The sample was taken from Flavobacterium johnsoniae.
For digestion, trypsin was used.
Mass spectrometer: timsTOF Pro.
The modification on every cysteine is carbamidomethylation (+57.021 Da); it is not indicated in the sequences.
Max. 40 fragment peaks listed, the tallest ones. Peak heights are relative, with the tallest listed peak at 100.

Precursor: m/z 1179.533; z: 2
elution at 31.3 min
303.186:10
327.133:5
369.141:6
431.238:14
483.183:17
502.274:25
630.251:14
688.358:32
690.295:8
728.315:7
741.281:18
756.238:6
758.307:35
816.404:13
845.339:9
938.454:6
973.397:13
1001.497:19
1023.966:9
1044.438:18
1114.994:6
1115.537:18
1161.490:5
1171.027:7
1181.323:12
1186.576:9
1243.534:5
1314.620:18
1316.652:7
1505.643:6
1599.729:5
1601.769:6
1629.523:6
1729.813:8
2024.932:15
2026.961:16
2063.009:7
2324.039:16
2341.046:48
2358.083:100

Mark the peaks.
369.141 [b4]; 431.238 [y3]; 483.183 [b5]; 502.274 [y4]; 630.251 [b6]; 688.358 [y5]; 741.281 [b7-17]; 758.307 [b7]; 816.404 [y6]; 845.339 [b8]; 938.454 [y16^2]; 973.397 [b9]; 1001.497 [y8]; 1044.438 [b10]; 1114.994 [y20-18^2]; 1115.537 [y9]; 1171.027 [p-17^2]; 1186.576 [y10]; 1243.534 [b12]; 1314.620 [y11]

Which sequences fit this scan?
[Gln->pyro-Glu]-QDAANFQSQAQANGQQWAQQR
Estimated confidence: 0.99

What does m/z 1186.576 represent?
For m/z 1186.576, the assignment is y10: the last 10 residues (ANGQQWAQQR), charge 1+.